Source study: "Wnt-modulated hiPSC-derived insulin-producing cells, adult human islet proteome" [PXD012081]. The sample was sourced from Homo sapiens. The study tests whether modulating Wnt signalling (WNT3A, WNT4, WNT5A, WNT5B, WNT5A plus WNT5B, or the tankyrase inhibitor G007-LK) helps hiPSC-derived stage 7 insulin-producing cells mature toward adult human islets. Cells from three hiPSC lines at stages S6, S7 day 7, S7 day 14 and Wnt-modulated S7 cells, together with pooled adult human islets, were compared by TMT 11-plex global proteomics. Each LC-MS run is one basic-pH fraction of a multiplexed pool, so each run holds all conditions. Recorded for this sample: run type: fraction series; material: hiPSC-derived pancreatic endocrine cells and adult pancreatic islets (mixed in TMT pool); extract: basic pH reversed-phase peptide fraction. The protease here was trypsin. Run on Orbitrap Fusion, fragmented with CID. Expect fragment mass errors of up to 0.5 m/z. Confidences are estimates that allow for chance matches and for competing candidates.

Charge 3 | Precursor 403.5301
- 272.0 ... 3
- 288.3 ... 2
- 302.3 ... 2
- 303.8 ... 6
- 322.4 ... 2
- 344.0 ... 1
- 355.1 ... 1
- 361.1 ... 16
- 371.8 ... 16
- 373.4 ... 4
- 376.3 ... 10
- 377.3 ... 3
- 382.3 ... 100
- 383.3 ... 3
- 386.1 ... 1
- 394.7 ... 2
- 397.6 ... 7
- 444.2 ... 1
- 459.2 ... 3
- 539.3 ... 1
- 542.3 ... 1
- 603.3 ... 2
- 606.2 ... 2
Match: [+229.1629]-M[+15.9949]PEM[+15.9949]HFR
Confidence in the match: good
Close rivals: nothing close
Mods: a TMT 6/10/11-plex tag on the N-terminus, oxidation on M1 and oxidation on M4
Elemental formula: C49[13C]4H82N13[15N]O14S2
Monoisotopic mass: 1207.5681 Da
Error: +0.3 ppm
Matched intensity: 9%
Bonds covered: 2 of 6
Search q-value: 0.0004
Protein: Neuroblast differentiation-associated protein AHNAK (AHNAK, Q09666)
Protein's organism: Homo sapiens
Precursor neutral mass: 1207.568 Da
Order taken from the database: M1-E3, H5-R7
Matched peaks:
* 459.2 = y3
* 303.8 = y4++
* 603.3 = b3
* 397.6 = prec-H2O+++